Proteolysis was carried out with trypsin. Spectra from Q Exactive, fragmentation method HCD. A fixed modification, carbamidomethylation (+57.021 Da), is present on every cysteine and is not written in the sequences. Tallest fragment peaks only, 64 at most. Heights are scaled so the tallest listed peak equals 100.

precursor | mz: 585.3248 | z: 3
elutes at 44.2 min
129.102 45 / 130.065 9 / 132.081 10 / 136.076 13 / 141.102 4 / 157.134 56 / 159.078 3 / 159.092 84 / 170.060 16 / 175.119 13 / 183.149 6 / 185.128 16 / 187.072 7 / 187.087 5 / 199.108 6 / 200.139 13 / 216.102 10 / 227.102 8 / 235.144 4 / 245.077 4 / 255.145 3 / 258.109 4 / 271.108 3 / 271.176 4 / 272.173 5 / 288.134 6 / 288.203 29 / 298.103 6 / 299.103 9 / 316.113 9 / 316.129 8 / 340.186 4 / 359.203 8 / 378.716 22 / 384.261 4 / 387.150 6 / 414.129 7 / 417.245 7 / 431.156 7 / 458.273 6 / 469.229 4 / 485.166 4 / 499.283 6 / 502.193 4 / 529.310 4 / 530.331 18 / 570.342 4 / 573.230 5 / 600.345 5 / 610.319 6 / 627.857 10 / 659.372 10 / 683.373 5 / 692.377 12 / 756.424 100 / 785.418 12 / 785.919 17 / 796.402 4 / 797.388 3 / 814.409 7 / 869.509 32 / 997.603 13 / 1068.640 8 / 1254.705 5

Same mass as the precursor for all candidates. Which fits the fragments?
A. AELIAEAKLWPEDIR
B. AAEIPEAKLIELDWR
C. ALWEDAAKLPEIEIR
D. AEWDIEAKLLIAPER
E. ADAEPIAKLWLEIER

Choose C, ALWEDAAKLPEIEIR. How many b and y ions does each candidate match? 2 for A, 1 for B, 16 for C, 3 for D and 6 for E.

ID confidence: very strong
What each peak is: 175.119 y1, 288.203 y2, 417.245 y3, 530.331 y4, 659.372 y5, 756.424 y6, 378.716 y6²⁺, 869.509 y7, 997.603 y8, 1068.640 y9, 570.342 y10²⁺, 1254.705 y11, 627.857 y11²⁺, 692.377 y12²⁺, 785.418 y13²⁺, 185.128 b2, 271.176 y2-NH3, 683.373 y12-H2O²⁺, 157.134 a2, 159.078 internal-DA-CO, 187.072 internal-DA, 199.108 internal-PE-CO, 200.139 internal-AK, 227.102 internal-PE, 245.077 internal-ED, 258.109 internal-DAA, 288.134 internal-WE-CO, 298.103 internal-EDA-H2O, 316.113 internal-EDA, 316.129 internal-WE, 340.186 internal-LPE, 384.261 internal-AAKL, 387.150 internal-EDAA, 431.156 internal-WED, 469.229 internal-PEIE, 502.193 internal-WEDA, 159.092 Imm-W, 785.919 y13²⁺ 13C